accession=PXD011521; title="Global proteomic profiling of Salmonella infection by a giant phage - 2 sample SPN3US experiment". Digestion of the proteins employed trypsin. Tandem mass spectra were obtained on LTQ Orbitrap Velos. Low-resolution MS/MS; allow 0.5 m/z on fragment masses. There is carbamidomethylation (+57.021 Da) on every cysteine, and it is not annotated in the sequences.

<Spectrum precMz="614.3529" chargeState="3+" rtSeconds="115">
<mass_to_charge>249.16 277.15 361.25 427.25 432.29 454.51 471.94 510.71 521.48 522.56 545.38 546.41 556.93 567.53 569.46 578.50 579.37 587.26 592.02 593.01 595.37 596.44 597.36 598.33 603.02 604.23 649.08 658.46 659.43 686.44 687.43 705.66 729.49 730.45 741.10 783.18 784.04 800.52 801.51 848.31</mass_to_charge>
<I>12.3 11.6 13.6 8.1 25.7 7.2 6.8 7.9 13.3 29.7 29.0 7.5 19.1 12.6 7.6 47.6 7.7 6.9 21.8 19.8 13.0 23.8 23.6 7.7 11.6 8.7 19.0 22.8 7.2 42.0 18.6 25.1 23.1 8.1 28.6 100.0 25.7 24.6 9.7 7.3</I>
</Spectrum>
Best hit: YIPQAIAQGVAAIIAE[+14.0157]AK - 40%
Measured neutral mass: 1840.037 Da
Ions assigned: y3 at 361.25 | y4 at 432.29 | y5 at 545.38 | y6 at 658.46 | y7 at 729.49 | y8 at 800.52 | y12++ at 578.50 | y16++ at 783.18 | b2 at 277.15 | b6 at 686.44 | b9++ at 471.94 | b10++ at 521.48 | b11++ at 556.93 | b13++ at 649.08 | b14++ at 705.66 | b15++ at 741.10 | b17++ at 848.31 | y12-H2O++ at 569.46 | a2 at 249.16 | y5 iso1 at 546.41 | y6 iso1 at 659.43 | b6 iso1 at 687.43 | y7 iso1 at 730.45 | y8 iso1 at 801.51